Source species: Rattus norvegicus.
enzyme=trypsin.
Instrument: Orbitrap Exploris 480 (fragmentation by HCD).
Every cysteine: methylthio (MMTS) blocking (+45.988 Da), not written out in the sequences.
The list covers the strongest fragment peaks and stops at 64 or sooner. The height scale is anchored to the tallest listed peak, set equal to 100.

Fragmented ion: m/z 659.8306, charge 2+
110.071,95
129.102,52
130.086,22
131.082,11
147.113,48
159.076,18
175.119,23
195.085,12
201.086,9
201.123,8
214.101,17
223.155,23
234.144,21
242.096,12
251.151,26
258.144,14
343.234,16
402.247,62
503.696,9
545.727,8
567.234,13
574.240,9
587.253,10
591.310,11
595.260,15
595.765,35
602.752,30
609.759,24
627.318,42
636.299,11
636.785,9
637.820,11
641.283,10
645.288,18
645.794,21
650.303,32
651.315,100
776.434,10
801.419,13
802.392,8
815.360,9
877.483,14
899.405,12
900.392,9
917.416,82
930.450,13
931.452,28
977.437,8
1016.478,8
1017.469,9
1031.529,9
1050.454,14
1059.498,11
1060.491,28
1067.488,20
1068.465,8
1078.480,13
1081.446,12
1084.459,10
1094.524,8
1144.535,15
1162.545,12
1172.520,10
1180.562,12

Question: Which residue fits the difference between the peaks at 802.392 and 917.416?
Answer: The residue matching the gap of 115.024 is aspartate (D), residue mass 115.027.

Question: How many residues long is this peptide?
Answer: 12 residues.

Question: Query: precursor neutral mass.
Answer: From (m/z − 1.00728) × 2 we get 1317.647 Da.

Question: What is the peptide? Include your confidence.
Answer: RMTEAAAADVQR (99%)

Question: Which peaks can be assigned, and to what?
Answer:
175.119	y1+
402.247	y3+
651.315	parent-NH3++
801.419	y8+
802.392	b8+
899.405	b9-H2O+
900.392	b9-NH3+
917.416	b9+
930.450	y9+
1016.478	b10+
1031.529	y10+
1144.535	b11+
1162.545	y11+

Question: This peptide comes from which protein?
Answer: Cytosolic non-specific dipeptidase (Cndp2, Q6Q0N1), residues 43 to 54.

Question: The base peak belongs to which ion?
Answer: For m/z 651.315, the assignment is parent-NH3++: the whole peptide after loss of ammonia.

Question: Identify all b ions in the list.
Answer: b8, b9, b10 and b11.

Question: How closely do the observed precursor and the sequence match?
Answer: m/z (calc) = 659.8302; error = +0.5 ppm.